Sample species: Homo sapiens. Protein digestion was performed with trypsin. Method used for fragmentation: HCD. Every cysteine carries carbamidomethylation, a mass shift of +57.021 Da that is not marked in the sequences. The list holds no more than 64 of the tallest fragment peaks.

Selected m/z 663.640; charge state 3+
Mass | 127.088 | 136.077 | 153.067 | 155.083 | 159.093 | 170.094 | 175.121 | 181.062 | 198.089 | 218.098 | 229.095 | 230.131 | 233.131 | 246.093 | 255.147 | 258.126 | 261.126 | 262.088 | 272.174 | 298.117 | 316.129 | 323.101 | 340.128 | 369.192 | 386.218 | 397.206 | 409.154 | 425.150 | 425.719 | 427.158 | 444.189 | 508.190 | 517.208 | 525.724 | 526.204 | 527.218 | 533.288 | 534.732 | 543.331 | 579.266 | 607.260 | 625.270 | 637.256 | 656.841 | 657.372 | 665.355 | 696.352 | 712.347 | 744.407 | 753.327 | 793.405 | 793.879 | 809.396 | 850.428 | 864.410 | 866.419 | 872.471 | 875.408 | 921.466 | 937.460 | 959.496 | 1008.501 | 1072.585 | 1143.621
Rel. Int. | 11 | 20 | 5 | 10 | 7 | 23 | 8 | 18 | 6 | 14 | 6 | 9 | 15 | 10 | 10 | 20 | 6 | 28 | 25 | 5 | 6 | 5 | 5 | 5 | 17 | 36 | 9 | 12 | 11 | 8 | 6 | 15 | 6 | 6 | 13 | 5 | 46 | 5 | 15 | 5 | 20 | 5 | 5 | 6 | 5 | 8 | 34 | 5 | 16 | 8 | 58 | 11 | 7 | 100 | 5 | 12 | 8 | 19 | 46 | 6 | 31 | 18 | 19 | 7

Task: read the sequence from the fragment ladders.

Given a precursor m/z of 663.640 and a charge of 3+, the neutral mass equals 1987.898 Da.

The y-ion series, read from the C-terminus, with a start of 19.018 (water plus a proton):
y1 175.121: +156.103 = R
y2 272.174: +97.053 = P
y3 386.218: +114.044 = N
y4 533.288: +147.070 = F
y5 696.352: +163.064 = Y
y6 793.405: +97.053 = P
y7 850.428: +57.023 = G
y8 921.466: +71.038 = A
y9 1008.501: +87.035 = S
Step from the last y ion to MH+: 980.40 = a gap, not read here

b ions, from the N-terminus, starting at a proton (1.007):
b2 262.088: +261.081 = a gap, perhaps C(+57.02) + T, or M(+15.99) + N
b3 425.150: +163.062 = Y
b4 526.204: +101.054 = T
b5 625.270: +99.066 = V
b6 753.327: +128.057 = Q

b 753.327 plus y 1008.501 differs from the neutral mass plus two protons by 228.08 = a gap, perhaps M + P, or N + N

Putting the steps together: <gap 261.081>YTVQ<gap 228.08>SAGPYFNPR. This is not a full sequence.

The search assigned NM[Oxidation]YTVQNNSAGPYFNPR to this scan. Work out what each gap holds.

261.081: NM[Oxidation], 261.078 by calculation
228.08: NN, 228.086 by calculation
Peptide mass: 1987.885 Da (calculated).

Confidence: almost certain
Assignments: 175.12 [y1], 272.17 [y2], 386.22 [y3], 533.29 [y4], 696.35 [y5], 793.41 [y6], 397.21 [y6(2+)], 850.43 [y7], 425.72 [y7(2+)], 921.47 [y8], 1008.50 [y9], 864.41 [y15(2+)], 262.09 [b2], 425.15 [b3], 526.20 [b4], 625.27 [b5], 753.33 [b6], 255.15 [y2-NH3], 369.19 [y3-NH3], 198.09 [b2-CH4SO], 508.19 [b4-H2O], 607.26 [b5-H2O], 127.09 [internal GP-CO], 155.08 [internal GP], 229.10 [internal NN], 233.13 [internal PY-CO], 261.13 [internal PY], 298.12 [internal NNS-H2O], 316.13 [internal NNS], 444.19 [internal QNNS], 136.08 [Y immonium]